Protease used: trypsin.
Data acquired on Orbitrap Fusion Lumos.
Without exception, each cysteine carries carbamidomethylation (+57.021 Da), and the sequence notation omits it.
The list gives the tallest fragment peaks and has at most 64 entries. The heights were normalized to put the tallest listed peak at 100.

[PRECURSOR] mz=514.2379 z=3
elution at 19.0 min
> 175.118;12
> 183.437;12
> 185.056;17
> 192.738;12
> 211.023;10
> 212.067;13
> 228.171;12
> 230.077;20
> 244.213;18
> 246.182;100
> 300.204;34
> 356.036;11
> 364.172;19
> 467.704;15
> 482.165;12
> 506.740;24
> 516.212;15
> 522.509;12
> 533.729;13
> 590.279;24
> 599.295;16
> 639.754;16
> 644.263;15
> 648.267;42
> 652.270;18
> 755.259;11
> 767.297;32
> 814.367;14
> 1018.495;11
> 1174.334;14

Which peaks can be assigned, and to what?
246.182 (y2 +VK), 590.279 (y6), 364.172 (y7^2 +H), 506.740 (y10^2 +DLG), 599.295 (y12^2 +GK), 230.077 (b2 +DN), 644.263 (b6), 814.367 (b8 +LG), 648.267 (b13^2), 228.171 (y2-H2O), 212.067 (b2-H2O), 467.704 (b9-NH3^2), 639.754 (b13-NH3^2)

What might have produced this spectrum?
{"DNNGKDLGHGGDDVK": "99%"}

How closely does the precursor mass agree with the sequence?
The calculated value is m/z 514.2377, and the resulting error is +0.3 ppm.